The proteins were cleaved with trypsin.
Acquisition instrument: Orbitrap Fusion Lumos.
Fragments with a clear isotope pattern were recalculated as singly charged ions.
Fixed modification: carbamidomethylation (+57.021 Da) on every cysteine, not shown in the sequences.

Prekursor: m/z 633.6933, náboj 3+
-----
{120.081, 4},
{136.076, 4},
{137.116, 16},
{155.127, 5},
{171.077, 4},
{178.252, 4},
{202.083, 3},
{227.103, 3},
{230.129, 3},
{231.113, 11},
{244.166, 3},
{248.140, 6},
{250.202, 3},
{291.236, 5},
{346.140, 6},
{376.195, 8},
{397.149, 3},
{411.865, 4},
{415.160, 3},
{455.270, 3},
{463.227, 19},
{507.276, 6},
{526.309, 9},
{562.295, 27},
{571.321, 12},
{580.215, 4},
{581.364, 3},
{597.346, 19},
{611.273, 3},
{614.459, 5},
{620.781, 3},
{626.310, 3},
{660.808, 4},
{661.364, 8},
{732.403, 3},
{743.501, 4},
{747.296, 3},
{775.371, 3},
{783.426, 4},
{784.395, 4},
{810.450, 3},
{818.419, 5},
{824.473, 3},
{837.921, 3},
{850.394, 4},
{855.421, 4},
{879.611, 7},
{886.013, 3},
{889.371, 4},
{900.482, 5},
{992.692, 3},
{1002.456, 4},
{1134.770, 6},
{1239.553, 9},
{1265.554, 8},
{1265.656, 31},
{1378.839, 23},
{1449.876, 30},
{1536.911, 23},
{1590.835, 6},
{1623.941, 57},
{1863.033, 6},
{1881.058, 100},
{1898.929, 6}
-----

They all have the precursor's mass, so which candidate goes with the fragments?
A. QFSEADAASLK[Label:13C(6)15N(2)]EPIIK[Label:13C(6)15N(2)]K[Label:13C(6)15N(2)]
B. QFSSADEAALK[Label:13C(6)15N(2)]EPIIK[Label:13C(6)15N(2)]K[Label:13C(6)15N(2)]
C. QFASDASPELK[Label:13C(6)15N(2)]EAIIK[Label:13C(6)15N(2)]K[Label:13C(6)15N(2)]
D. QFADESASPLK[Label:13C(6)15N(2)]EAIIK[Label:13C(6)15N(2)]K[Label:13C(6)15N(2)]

B: QFSSADEAALK[Label:13C(6)15N(2)]EPIIK[Label:13C(6)15N(2)]K[Label:13C(6)15N(2)]. The counts of b and y ions that match are 9 for A, 12 for B, 4 for C and 4 for D.

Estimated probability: 99%
Fragment matches: y1+ +K[Label:13C(6)15N(2)] at 155.127; y2+ +K[Label:13C(6)15N(2)] at 291.236; y5+ +PII at 614.459; y6+ +E at 743.501; y7+ +K[Label:13C(6)15N(2)] at 879.611; y8+ +L at 992.692; y10+ +AA at 1134.770; y12+ +DE at 1378.839; y13+ +A at 1449.876; y14+ +S at 1536.911; y15+ +S at 1623.941; y16++ +F at 886.013; y1-H2O+ at 137.116; b3-NH3+ at 346.140; b7-H2O+ at 747.296; b9-H2O+ at 889.371; b10-H2O+ at 1002.456; b15-H2O+ at 1590.835; a2+ at 248.140; immonium F at 120.081